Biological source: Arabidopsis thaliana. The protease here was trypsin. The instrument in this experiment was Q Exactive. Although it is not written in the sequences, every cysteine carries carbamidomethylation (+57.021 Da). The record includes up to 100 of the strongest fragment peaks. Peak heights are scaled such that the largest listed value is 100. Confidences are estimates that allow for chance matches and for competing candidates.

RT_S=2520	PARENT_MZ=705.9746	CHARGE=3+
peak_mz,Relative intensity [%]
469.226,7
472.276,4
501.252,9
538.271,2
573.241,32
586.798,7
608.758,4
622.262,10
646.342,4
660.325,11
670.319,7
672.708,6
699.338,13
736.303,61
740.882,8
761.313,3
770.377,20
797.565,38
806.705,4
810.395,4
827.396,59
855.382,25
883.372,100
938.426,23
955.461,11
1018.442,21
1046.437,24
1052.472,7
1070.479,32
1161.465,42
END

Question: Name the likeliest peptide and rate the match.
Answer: DRWDYFYDQGAEEFFK (confidence 99%)

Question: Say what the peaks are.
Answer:
m/z 469.226: y8-H2O++
m/z 573.241: b4+
m/z 608.758: y10-NH3++
m/z 699.338: y5+
m/z 736.303: b5+
m/z 770.377: y6+
m/z 827.396: y7+
m/z 855.382: a6+
m/z 883.372: b6+
m/z 938.426: y8-NH3+
m/z 955.461: y8+
m/z 1018.442: a7+
m/z 1046.437: b7+
m/z 1052.472: y9-H2O+
m/z 1070.479: y9+
m/z 1161.465: b8+

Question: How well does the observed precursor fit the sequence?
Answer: The calculated m/z comes out at 705.9743, for an error of +0.4 ppm.

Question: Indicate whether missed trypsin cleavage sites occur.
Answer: It contains 1, located after R2.